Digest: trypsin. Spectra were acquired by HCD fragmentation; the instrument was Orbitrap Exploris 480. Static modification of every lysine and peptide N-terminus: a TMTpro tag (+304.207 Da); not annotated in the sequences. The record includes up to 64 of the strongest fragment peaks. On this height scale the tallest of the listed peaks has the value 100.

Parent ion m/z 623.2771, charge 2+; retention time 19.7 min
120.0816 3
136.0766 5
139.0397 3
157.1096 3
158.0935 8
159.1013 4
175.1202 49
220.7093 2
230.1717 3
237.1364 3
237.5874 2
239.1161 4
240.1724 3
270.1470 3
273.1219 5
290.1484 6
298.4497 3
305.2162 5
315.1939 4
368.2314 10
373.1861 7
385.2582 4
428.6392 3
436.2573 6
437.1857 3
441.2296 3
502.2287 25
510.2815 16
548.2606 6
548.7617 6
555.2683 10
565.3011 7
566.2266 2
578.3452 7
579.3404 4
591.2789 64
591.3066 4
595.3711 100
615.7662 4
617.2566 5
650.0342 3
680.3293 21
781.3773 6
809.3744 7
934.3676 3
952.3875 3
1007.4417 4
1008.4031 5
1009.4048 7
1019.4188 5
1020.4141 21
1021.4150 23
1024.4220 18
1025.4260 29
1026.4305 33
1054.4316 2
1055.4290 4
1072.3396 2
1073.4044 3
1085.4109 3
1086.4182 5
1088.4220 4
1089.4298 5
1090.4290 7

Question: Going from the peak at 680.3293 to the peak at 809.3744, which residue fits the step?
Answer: That is a gap of 129.0451, so it matches glutamate (E) (residue mass 129.0426).

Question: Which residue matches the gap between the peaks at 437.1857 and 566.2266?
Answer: The difference is 129.0409, which corresponds to glutamate (E), residue mass 129.0426.

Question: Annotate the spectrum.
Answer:
175.1202 y1 +R
290.1484 y2 +D
437.1857 y3 +M(+15.99)
566.2266 y4 +E
436.2573 b1 +M
565.3011 b2 +E
680.3293 b3 +D
809.3744 b4 +E
157.1096 y1-18
158.0935 y1-17
273.1219 y2-17
373.1861 y3-64
502.2287 y4-64
617.2566 y5-64
1007.4417 b6-64
781.3773 a4
591.2789 precursor-64^2+
305.2162 whole tag

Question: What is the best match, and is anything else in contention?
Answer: MEDEM(+15.99)DR
Estimated probability: 0.99
Other possibilities: none found

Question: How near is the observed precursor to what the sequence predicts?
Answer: The computed m/z is 623.2742; the error is therefore +4.7 ppm.

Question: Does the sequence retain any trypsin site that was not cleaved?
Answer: None present.

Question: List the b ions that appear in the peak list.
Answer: b1, b2, b3 and b4.